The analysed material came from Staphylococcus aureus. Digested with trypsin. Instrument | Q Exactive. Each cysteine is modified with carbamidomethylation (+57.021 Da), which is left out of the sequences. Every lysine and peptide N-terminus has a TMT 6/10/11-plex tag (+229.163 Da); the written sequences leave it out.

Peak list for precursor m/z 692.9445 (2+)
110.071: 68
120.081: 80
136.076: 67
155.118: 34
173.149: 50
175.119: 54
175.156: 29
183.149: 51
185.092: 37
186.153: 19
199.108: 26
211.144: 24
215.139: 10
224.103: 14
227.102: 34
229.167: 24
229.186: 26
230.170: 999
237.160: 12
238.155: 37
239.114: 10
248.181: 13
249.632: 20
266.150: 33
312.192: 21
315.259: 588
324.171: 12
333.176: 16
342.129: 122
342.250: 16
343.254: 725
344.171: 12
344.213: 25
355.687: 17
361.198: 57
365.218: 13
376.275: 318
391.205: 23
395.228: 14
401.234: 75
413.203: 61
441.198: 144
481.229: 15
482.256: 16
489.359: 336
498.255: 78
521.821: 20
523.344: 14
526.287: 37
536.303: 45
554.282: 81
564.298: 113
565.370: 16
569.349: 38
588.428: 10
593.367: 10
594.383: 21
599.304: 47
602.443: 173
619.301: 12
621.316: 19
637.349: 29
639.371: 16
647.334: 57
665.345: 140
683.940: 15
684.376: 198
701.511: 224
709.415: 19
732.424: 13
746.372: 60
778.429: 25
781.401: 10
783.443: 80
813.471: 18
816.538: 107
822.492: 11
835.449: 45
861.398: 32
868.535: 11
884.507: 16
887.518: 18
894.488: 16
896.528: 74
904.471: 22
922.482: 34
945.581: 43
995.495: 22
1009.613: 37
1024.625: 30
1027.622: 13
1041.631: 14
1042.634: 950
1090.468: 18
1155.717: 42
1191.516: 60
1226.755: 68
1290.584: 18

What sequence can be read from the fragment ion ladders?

Precursor record: m/z 692.9445 | charge 2+ | neutral mass 1383.874 Da.

From the C-terminus, the y series, with water plus one proton (19.018) as its origin:
y1 376.275: +357.257 = K(+229.16)
y2 489.359: +113.084 = L/I
y3 602.443: +113.084 = L/I
y4 701.511: +99.068 = V
y5 816.538: +115.027 = D
y6 945.581: +129.043 = E
y7 1042.634: +97.053 = P
From: last y ion; to: whole peptide (MH+); difference: 342.25 = L/I with the terminal +229.16

Series: b; read from: N-terminus; start: a proton (1.007):
b1 343.254: +342.247 = L/I with the terminal +229.16
b3 569.349: +226.095 = possibly E + P
b4 684.376: +115.027 = D
b5 783.443: +99.067 = V
b6 896.528: +113.085 = L/I
b7 1009.613: +113.085 = L/I
How far from the last b ion to MH+ minus water? 357.26 = K(+229.16)

Match: IPEDVILK, calculated mass 1383.874 Da. The ladders do not distinguish L from I.

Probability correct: 99%
Peak labels: internal-PE-CO 199.108 | internal-PE 227.102 | cleaved tag 230.170 | a1 315.259 | internal-PED 342.129 | b1 343.254 | y1 376.275 | internal-PEDV 441.198 | y2 489.359 | y7 2+ 521.821 | internal-PEDVI 554.282 | b3 569.349 | y3 602.443 | prec-H2O 2+ 683.940 | b4 684.376 | y4 701.511 | b5 783.443 | y5 816.538 | a6 868.535 | b6 896.528 | y6 945.581 | b7 1009.613 | y7-H2O 1024.625 | y7 1042.634